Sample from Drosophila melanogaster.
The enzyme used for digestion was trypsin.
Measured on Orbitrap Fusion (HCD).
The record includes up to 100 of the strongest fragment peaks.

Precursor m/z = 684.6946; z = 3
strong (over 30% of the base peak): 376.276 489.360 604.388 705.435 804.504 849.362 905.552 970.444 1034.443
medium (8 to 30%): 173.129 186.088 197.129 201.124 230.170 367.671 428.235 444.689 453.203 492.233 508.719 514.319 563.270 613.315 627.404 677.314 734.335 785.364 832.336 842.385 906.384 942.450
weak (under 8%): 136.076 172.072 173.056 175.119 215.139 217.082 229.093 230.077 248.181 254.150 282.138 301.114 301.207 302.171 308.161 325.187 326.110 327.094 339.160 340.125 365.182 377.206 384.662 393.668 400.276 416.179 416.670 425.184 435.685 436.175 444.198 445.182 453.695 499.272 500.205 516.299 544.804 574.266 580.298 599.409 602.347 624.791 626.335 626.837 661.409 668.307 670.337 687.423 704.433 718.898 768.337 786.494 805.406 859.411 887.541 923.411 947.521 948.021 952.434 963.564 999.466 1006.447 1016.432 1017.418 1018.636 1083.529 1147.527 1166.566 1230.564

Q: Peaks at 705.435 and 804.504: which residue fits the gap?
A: The spacing of 99.069 matches valine (V), whose residue mass is 99.068.

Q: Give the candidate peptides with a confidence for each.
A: [TMT6plex]-M[Oxidation]DANGDGQITVTDLK[TMT6plex] (prob. 99%)

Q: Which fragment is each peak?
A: 172.072 NG internal, 173.056 GD internal, 173.129 TV-CO internal, 186.088 AN internal, 197.129 IT-H2O internal, 201.124 TV internal, 215.139 IT internal, 217.082 TD internal, 230.077 GDG internal, 230.170 intact tag, 301.114 DAN internal, 302.171 TVT internal, 376.276 y1, 377.206 b1, 428.235 b2-CH4SO, 489.360 y2, 492.233 b2, 499.272 b3-CH4SO, 563.270 b3, 604.388 y3, 613.315 b4-CH4SO, 670.337 b5-CH4SO, 677.314 b4, 687.423 y4-H2O, 705.435 y4, 734.335 b5, 785.364 b6-CH4SO, 786.494 y5-H2O, 804.504 y5, 832.336 b6-NH3, 842.385 b7-CH4SO, 849.362 b6, 887.541 y6-H2O, 905.552 y6, 906.384 b7, 970.444 b8-CH4SO, 1006.447 a8, 1016.432 b8-H2O, 1017.418 b8-NH3, 1018.636 y7, 1034.443 b8, 1083.529 b9-CH4SO, 1147.527 b9, 1230.564 b10-H2O

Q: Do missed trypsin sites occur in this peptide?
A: There are none.

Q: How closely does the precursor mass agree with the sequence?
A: Using the theoretical m/z of 684.6943, one obtains an error of +0.4 ppm.